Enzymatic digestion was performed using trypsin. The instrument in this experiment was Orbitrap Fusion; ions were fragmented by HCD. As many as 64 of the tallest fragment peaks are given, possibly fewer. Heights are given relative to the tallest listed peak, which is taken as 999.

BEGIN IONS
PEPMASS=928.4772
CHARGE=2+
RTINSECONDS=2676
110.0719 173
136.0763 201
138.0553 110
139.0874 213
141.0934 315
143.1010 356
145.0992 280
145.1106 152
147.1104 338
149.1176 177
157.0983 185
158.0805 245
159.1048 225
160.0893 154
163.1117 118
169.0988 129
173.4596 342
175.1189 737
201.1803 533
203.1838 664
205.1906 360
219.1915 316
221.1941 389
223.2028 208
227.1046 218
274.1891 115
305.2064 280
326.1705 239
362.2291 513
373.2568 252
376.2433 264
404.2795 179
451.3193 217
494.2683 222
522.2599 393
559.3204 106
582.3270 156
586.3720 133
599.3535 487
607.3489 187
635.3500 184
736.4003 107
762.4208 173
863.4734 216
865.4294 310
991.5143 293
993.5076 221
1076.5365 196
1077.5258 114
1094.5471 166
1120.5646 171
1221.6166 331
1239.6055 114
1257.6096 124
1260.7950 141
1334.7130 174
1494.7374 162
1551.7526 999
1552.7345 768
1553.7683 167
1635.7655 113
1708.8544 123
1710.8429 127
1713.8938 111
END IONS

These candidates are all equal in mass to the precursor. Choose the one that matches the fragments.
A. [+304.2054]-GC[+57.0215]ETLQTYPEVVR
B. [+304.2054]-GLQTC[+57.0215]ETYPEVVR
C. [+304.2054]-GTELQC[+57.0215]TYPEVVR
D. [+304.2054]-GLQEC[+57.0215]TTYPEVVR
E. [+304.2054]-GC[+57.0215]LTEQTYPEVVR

E

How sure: 99%
Annotated peaks:
  136.0763 immonium Y
  175.1189 y(1)+
  274.1891 y(2)+
  326.1705 internal-PEV
  362.2291 b(1)+
  373.2568 y(3)+
  494.2683 a(2)+
  522.2599 b(2)+
  582.3270 y(5)-NH3+
  599.3535 y(5)+
  607.3489 a(3)+
  635.3500 b(3)+
  736.4003 b(4)+
  762.4208 y(6)+
  863.4734 y(7)+
  865.4294 b(5)+
  991.5143 y(8)+
  993.5076 b(6)+
  1076.5365 b(7)-H2O+
  1077.5258 b(7)-NH3+
  1094.5471 b(7)+
  1120.5646 y(9)+
  1221.6166 y(10)+
  1239.6055 b(8)-H2O+
  1257.6096 b(8)+
  1334.7130 y(11)+
  1494.7374 y(12)+